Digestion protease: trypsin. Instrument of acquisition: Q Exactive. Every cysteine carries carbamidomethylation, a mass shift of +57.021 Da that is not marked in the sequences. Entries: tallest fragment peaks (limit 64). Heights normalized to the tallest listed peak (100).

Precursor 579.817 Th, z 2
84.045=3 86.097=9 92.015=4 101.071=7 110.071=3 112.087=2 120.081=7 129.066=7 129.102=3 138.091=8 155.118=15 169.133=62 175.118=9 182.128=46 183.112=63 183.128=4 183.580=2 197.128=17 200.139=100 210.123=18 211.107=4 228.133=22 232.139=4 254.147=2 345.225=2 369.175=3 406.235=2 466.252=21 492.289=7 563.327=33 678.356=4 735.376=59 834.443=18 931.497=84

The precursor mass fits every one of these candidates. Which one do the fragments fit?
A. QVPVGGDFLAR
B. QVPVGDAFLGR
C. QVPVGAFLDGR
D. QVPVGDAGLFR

Candidate B, QVPVGDAFLGR. Matching the b and y ions to the spectrum gives 7 for A, 11 for B, 8 for C and 9 for D.

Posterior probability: 99%
What each peak is: Q-NH3 immonium = 84.05 | L/I immonium = 86.10 | a1 = 101.07 | R-NH3 immonium = 112.09 | F immonium = 120.08 | internal VP-CO = 169.13 | y1 = 175.12 | internal VP = 197.13 | a2 = 200.14 | b2-H2O = 210.12 | b2-NH3 = 211.11 | b2 = 228.13 | y2 = 232.14 | internal PVG = 254.15 | y3 = 345.23 | internal PVGD = 369.18 | y9^2+ = 466.25 | y4 = 492.29 | y5 = 563.33 | y6 = 678.36 | y7 = 735.38 | y8 = 834.44 | y9 = 931.50